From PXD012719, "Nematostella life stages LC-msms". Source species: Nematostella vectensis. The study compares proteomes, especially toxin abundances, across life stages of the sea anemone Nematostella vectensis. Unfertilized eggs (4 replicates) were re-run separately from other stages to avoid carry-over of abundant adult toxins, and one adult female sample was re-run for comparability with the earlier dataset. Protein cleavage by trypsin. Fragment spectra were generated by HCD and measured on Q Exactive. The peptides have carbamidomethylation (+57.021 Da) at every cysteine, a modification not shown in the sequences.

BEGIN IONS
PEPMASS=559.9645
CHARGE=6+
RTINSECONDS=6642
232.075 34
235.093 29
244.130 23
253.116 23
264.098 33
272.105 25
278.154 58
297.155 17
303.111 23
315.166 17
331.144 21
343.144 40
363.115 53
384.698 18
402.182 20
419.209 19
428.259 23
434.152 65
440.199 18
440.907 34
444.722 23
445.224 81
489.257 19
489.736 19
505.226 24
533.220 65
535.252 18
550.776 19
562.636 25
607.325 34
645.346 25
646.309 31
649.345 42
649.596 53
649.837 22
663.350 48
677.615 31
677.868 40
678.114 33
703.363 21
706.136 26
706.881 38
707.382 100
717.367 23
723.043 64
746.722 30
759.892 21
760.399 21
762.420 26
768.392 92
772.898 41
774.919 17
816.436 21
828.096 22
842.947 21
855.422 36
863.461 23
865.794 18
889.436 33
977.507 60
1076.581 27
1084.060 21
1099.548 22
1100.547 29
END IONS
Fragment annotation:
b4 434.152
b5 533.220
y18+++ 723.043
y8 977.507
y2 278.154
b3 363.115
y5 663.350
b6 646.309
y19+++ 746.722
y9 1076.581
y6 762.420
a5 505.226
internal ACA 303.111
y7 863.461
internal CAV 331.144
y14++ 842.947
y18++ 1084.060
internal ACAV 402.182
y8++ 489.257
y4 535.252
internal DKA 315.166
Sequence: MACAVLLLDKAPTFHHMQVLVNTVKQEMK as its M+2 isotope, probability 99%
Modified residues: only the fixed ones; Theoretical neutral mass: 3351.7328 Da; Matched intensity: 35%; Protein match: Vitellogenin (NEMVEDRAFT_v1g205229, A7S177); Neutral mass: 3353.743 Da (M+2 peak); Residues the ladder does not order: M1-C3, L7-K10, P12-H15, H16-L20, Q26-E27, M28-K29